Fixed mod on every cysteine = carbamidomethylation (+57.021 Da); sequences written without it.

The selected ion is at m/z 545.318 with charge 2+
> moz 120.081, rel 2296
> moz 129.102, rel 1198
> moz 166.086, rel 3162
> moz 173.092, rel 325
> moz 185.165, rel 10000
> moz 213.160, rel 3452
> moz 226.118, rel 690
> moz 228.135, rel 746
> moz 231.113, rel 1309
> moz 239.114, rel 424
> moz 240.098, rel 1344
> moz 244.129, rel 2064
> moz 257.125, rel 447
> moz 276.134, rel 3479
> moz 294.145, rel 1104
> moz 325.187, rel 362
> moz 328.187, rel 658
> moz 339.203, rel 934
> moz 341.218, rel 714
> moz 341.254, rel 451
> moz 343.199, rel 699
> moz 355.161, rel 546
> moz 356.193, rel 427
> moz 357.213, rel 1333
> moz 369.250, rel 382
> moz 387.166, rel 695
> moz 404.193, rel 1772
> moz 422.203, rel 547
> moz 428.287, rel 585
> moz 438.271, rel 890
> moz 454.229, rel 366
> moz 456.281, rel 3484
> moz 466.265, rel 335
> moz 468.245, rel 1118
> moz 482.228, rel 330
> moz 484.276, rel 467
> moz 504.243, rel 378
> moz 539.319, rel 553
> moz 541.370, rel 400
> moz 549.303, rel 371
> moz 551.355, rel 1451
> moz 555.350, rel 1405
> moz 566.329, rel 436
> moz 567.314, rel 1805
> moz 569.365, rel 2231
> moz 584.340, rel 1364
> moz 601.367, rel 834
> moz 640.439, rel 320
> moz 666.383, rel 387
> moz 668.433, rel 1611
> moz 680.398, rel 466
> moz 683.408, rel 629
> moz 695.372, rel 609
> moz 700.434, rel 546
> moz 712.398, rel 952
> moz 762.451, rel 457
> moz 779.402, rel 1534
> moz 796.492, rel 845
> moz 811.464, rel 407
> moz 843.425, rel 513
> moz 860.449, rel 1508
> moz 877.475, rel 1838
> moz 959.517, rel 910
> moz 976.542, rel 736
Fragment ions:
y1	166.086
y2	294.145
y3	422.203
y6	762.451
y7	877.475
y8	976.542
b2	213.160
b3	328.187
b4	456.281
b5	569.365
b6	668.433
b7	796.492
y2-H2O	276.134
y3-H2O	404.193
y4-NH3	504.243
y7-NH3	860.449
y8-NH3	959.517
b4-H2O	438.271
b5-H2O	551.355
a2	185.165
a4	428.287
a5	541.370
a6	640.439
int VQ	228.135
int DK	244.129
int QQ	257.125
int LVQ	341.218
int KLV	341.254
int VDK	343.199
int VQQ	356.193
int DKL	357.213
F immonium	120.081
Sequence: IVDKLVQQF, 0.99
Modified residues: none | Theoretical neutral mass: 1088.6230 Da | Intensity explained: 68% | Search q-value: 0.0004 | Taxon: Caenorhabditis elegans | Precursor neutral mass: 1088.621 Da | Specificity: one end was not made by the enzyme | Order taken from the database: none

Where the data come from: Taxonomy: Caenorhabditis elegans. The sample: strain: syp-4::ha(ie29); gfp::cosa-1(meIs8); genotype: HA-tagged SYP-4, GFP-tagged COSA-1; material: meiotic nuclei from germline; time: young adult (48 hours after L1); medium: peptone-enriched nematode growth medium with E. coli OP50; treatment: bait: anti-HA antibody (SYP-4::HA); extract: anti-HA immunoprecipitation, in-gel digestion. The peptides come from proteins digested with chymotrypsin.